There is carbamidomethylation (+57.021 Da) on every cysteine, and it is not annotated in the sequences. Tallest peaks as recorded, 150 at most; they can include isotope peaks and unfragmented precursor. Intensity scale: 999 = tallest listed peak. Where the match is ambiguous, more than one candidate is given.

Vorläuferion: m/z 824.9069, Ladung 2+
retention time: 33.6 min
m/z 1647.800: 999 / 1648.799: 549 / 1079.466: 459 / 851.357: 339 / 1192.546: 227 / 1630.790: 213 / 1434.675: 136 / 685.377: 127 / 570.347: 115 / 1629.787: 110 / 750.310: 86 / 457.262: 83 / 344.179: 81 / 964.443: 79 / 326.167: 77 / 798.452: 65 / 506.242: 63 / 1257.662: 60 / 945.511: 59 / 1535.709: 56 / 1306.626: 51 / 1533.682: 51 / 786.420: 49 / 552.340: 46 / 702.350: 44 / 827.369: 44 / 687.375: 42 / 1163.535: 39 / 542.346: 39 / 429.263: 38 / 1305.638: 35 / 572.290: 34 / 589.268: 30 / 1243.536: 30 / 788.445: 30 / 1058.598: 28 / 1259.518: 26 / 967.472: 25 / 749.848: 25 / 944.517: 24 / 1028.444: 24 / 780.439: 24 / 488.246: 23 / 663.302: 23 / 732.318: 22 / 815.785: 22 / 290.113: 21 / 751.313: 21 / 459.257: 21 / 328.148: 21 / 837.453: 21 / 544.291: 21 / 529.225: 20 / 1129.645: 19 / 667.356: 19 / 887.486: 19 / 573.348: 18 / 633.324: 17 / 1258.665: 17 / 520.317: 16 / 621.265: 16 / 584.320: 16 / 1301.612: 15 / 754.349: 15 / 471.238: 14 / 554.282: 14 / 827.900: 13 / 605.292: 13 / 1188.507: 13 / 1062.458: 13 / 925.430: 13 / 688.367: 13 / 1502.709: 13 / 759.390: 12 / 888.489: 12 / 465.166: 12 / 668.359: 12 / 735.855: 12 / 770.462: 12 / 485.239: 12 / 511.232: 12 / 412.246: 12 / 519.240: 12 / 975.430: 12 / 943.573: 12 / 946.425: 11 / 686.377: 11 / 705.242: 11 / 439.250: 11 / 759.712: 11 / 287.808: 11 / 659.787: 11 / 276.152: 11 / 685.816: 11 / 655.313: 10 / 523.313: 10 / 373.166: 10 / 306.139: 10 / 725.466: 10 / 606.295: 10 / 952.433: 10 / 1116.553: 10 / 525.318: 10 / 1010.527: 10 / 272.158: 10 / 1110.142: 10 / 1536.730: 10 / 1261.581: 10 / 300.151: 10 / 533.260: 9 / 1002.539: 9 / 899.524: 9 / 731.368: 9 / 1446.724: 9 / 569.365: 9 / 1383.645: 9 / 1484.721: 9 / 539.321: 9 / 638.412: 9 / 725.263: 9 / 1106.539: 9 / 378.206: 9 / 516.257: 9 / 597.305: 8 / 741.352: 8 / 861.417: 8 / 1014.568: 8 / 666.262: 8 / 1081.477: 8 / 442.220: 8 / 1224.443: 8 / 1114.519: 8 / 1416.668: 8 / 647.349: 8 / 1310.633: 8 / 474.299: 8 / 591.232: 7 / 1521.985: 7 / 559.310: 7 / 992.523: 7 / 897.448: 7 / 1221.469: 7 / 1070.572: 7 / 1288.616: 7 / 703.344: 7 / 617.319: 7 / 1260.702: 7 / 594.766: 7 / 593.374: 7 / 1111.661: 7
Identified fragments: y2+ (276.15), y4+ (506.24), y5+ (621.27), y6+ (750.31), y7+ (851.36), y8+ (964.44), y9+ (1079.47), y10+ (1192.55), y11+ (1305.64), y12+ (1434.68), y13+ (1535.71), b3+ (344.18), b4+ (457.26), b5+ (570.35), b6+ (685.38), b7+ (798.45), b13+ (1502.71), y8-H2O+ (946.43), y9-NH3+ (1062.46), y11-NH3+ (1288.62), y12-H2O+ (1416.67), b3-H2O+ (326.17), b4-H2O+ (439.25), b5-H2O+ (552.34), b6-H2O+ (667.36), b7-H2O+ (780.44), b9-H2O+ (1010.53), a7+ (770.46), precursor+ (1648.80), int ELLD (471.24), b6-H2O+ isotope (668.36), b6+ isotope (686.38), y6+ isotope (751.31)
Peptide call: LTELLDLTEDETEK, probability 0.99
Chemical formula: C70H117N15O30
Monoisotopic mass: 1647.8091 Da
Precursor error: -6.0 ppm
Observed mass: 1647.799 Da
Order taken from the database: E11-T12

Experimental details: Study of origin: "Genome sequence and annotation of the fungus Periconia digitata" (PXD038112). Source species: Periconia digitata. Sample details: strain: Y3 (CNCM I-4278); material: mycelium. Peptides were produced with trypsin as the protease. Instrument | timsTOF Pro.